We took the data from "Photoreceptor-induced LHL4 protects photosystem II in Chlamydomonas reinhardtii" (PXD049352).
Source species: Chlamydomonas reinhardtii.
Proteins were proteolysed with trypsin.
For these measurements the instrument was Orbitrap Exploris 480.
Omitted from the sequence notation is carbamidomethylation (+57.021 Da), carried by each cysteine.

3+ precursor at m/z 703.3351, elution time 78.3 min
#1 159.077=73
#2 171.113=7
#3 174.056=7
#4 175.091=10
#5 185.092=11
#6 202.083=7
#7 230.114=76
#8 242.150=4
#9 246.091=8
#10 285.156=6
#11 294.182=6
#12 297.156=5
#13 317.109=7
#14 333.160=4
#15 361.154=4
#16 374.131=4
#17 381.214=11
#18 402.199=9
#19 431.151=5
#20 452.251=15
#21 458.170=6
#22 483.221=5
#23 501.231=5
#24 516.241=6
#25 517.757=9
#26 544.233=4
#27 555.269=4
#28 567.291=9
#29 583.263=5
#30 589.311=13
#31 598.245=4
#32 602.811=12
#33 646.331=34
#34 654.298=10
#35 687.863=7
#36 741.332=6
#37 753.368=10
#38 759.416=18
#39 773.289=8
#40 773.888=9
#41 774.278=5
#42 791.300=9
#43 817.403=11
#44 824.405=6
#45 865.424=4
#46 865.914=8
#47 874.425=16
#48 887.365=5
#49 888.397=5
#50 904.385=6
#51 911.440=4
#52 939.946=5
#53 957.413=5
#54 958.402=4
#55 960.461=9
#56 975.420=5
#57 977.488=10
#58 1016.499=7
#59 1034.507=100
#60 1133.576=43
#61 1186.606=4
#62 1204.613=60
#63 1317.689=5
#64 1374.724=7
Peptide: TGAMNSGDGIAVGW[Dioxidation]LGHASFK - 90%
PTMs: dioxidation on W14
Elemental formula: C91H138N26O30S
Theoretical neutral mass: 2106.9793 Da
Error: +2.0 ppm
Share of listed intensity explained: 84%
Bonds covered: 17 of 20
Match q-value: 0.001
Organism: Chlamydomonas reinhardtii
Order not shown by the fragments: T1-G2, G7-D8, F20-K21
Peak assignments:
b(2)	159.08
int GI	171.11
int NS	202.08
b(3)	230.11
int GIA	242.15
int MN	246.09
y(2)	294.18
int SGDG	317.11
a(4)	333.16
b(4)	361.15
int NSGD	374.13
y(3)	381.21
y(4)	452.25
b(5)-NH3	458.17
y(9)²⁺	517.76
y(10)²⁺	567.29
y(5)	589.31
y(11)²⁺	602.81
y(6)	646.33
y(13)²⁺	687.86
y(7)	759.42
b(9)-H2O	773.29
y(15)²⁺	773.89
b(9)-NH3	774.28
b(9)	791.30
y(16)²⁺	817.40
y(17)-H2O²⁺	865.42
y(17)-NH3²⁺	865.91
y(17)²⁺	874.43
b(10)-NH3	887.37
b(10)	904.39
y(18)²⁺	939.95
b(11)-H2O	957.41
b(11)-NH3	958.40
y(8)-NH3	960.46
b(11)	975.42
y(8)	977.49
y(9)-H2O	1016.50
y(9)	1034.51
y(10)	1133.58
y(11)-H2O	1186.61
y(11)	1204.61
y(12)	1317.69
y(13)	1374.72